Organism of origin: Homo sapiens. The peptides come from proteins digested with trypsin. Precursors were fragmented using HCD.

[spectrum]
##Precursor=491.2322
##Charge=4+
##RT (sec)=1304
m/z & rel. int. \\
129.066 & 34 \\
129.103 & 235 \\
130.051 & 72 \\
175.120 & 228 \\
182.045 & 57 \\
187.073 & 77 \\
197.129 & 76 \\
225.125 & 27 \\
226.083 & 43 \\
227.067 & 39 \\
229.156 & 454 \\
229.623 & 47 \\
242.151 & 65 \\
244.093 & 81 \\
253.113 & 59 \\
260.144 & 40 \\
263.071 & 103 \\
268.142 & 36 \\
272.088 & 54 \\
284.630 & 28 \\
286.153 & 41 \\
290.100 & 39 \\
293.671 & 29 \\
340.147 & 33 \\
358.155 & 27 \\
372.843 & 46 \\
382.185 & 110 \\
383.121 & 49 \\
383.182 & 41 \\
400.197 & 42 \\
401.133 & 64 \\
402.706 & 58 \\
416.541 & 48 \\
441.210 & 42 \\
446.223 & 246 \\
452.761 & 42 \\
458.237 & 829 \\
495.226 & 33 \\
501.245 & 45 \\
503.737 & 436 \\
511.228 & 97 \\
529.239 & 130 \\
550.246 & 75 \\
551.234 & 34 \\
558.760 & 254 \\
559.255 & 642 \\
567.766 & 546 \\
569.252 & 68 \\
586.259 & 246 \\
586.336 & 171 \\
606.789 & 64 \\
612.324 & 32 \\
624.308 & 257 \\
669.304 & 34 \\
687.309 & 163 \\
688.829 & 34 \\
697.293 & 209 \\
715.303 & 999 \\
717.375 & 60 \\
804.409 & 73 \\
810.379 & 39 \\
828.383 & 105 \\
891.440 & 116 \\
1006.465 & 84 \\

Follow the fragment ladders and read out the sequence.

The precursor at m/z 491.2322, charge 4+, has a neutral mass of 1960.900 Da.

The y ladder begins at 19.018 (water plus a proton) and is read from the C-terminus:
y1 175.120: +156.102 = R
y 458.237: +283.117 = a gap (could be P + W, in either order)
y 586.336: +128.099 = K
y 717.375: +131.039 = M
y 804.409: +87.034 = S
y 891.440: +87.031 = S
y 1006.465: +115.025 = D
Remaining mass between the last y ion and MH+: 955.44 = a stretch that the mass alone does not identify

The b ions, taken from the N-terminus, build up from a proton (1.007):
b2 286.153: +285.146 = a gap (could be E + R, or V + W, in either order)
b3 400.197: +114.044 = N
b4 529.239: +129.042 = E
b5 586.259: +57.020 = G
b6 715.303: +129.044 = E
b7 828.383: +113.080 = L/I

b 828.383 plus y 1006.465 differs from the neutral mass plus two protons by 128.07 = Q

Reading, N- to C-terminus: <285.146>NEGELQDSSMK<283.117>R (unresolved stretches are given as masses). I and L are not distinguished.

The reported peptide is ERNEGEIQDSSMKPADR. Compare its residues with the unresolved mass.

Gap 285.146 -> ER (285.144)
Gap 283.117 -> PAD (283.117)
The peptide's calculated mass is 1960.891 Da.

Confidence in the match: 99%
Ions assigned: 175.12 = y_1, 187.07 = EG internal, 226.08 = NE-H2O internal, 229.62 = y_4 2+, 242.15 = IQ internal, 244.09 = NE internal, 260.14 = MK internal, 268.14 = b_2-H2O, 272.09 = DSS-H2O internal, 284.63 = b_5-H2O 2+, 286.15 = b_2, 290.10 = DSS internal, 293.67 = y_5 2+, 358.16 = b_6 2+, 382.19 = b_3-H2O, 400.20 = b_3, 402.71 = y_7 2+, 416.54 = y_11 3+, 441.21 = y_4-NH3, 446.22 = y_8 2+, 458.24 = y_4, 495.23 = y_9-NH3 2+, 501.25 = a_4, 503.74 = y_9 2+, 511.23 = b_4-H2O, 529.24 = b_4, 558.76 = y_10-H2O 2+, 559.26 = y_10-NH3 2+, 567.77 = y_10 2+, 586.26 = b_5, 586.34 = y_5, 624.31 = y_11 2+, 687.31 = a_6, 688.83 = y_12 2+, 697.29 = b_6-H2O, 715.30 = b_6, 717.38 = y_6, 804.41 = y_7, 810.38 = b_7-H2O, 828.38 = b_7, 891.44 = y_8, 1006.47 = y_9